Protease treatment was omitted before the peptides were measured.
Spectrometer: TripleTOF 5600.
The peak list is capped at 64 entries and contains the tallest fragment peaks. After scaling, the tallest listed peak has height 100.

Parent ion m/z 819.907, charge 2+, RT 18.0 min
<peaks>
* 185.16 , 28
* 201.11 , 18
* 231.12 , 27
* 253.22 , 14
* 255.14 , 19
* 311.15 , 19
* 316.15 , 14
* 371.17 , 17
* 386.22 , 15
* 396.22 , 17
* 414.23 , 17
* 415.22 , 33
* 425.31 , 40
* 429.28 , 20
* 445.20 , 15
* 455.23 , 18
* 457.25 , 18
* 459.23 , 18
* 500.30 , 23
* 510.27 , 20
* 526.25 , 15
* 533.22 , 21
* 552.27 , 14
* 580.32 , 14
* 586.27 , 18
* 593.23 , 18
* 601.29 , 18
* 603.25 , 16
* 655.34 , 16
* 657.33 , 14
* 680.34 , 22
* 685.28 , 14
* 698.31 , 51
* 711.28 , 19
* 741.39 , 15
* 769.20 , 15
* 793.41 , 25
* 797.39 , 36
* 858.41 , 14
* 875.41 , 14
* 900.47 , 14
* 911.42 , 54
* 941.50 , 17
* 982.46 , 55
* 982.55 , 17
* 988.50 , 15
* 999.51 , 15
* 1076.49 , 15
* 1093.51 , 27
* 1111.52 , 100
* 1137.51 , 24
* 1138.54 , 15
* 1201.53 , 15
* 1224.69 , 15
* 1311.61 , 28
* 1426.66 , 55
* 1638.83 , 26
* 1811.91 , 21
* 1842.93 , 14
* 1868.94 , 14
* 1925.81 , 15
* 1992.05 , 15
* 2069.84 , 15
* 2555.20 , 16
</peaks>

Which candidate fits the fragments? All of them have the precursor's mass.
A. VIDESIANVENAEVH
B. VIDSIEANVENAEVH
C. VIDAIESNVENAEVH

Selected: B, VIDSIEANVENAEVH.

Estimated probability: 0.99
Peak identities:
m/z 185.16: a2
m/z 255.14: y2
m/z 316.15: internal IDS
m/z 415.22: b4
m/z 455.23: y4
m/z 510.27: b5-H2O
m/z 657.33: b6
m/z 698.31: y6
m/z 797.39: y7
m/z 911.42: y8
m/z 941.50: b9
m/z 982.46: y9
m/z 1093.51: y10-H2O
m/z 1111.52: y10
m/z 1311.61: y12
m/z 1426.66: y13